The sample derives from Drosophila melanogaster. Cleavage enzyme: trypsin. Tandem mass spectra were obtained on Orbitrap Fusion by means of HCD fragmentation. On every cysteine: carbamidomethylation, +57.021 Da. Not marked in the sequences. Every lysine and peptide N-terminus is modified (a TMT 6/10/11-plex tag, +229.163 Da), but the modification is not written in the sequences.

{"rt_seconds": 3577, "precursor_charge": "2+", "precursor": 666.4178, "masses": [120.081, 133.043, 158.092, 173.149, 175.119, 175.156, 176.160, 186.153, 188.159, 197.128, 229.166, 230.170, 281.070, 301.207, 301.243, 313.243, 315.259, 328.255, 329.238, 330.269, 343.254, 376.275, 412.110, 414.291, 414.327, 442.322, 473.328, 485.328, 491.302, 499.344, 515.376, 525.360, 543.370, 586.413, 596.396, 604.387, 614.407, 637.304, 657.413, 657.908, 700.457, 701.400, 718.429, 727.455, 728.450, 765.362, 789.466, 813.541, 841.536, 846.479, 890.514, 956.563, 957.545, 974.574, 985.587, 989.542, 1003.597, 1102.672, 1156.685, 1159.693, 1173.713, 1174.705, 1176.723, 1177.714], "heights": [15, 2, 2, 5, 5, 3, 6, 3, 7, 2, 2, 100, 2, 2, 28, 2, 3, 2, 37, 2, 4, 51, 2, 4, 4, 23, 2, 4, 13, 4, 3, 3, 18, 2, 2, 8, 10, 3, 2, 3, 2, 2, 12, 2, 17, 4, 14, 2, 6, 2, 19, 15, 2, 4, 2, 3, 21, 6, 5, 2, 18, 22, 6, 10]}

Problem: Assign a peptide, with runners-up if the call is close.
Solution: VLTANLDK [almost certain]

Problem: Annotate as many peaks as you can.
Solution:
whole tag: 230.17
a1: 301.24
b1: 329.24
y1: 376.28
a2: 414.33
b2: 442.32
y2: 491.30
a3: 515.38
b3-H2O: 525.36
b3: 543.37
a4: 586.41
b4-H2O: 596.40
y3: 604.39
b4: 614.41
precursor-H2O^2+: 657.41
precursor-NH3^2+: 657.91
a5: 700.46
y4-NH3: 701.40
y4: 718.43
b5: 728.45
y5: 789.47
a6: 813.54
b6: 841.54
y6: 890.51
b7: 956.56
y7-H2O: 985.59
y7: 1003.60